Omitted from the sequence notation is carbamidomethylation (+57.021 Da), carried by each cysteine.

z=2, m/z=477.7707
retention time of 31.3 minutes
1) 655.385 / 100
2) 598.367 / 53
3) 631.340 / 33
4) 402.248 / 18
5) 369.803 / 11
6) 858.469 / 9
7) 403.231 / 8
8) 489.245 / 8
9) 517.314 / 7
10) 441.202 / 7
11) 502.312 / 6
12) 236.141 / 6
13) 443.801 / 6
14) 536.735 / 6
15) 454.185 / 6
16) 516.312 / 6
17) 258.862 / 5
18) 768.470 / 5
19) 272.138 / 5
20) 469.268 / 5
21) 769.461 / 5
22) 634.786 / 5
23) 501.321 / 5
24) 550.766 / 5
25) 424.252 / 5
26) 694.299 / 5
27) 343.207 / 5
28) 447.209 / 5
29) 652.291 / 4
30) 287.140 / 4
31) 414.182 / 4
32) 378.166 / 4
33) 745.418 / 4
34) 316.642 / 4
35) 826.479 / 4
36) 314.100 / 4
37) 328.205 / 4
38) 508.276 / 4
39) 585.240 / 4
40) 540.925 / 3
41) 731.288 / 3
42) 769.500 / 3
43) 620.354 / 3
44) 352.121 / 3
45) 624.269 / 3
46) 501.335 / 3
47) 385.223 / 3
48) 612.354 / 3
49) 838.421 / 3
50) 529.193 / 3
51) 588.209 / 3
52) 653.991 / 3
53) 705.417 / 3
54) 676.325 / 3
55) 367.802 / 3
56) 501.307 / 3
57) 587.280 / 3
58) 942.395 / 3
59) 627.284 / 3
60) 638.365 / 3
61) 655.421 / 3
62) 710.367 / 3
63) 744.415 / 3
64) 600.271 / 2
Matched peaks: 385.223 (y3-17), 402.248 (y3), 469.268 (parent-17^2), 501.321 (y4), 598.367 (y5), 638.365 (y6-17), 655.385 (y6), 768.470 (y7)
What it could be:
1. DAIGPVNLR, 0.99
Modified residues: none
Molecular formula: C41H71N13O13
Mass error: -2.7 ppm
Backbone bonds with an ion: 5 of 8
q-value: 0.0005
Species: Caulobacter vibrioides
Observed mass: 953.527 Da
Order not fixed by the main ion series: D1-A2, N7-R9

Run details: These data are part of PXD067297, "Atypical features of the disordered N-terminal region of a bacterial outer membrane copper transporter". Sample origin: Caulobacter vibrioides NA1000. Conditions of this sample: strain: NA1000; medium: PYE. Proteins were cut into peptides with trypsin. The peptides were measured on timsTOF Pro.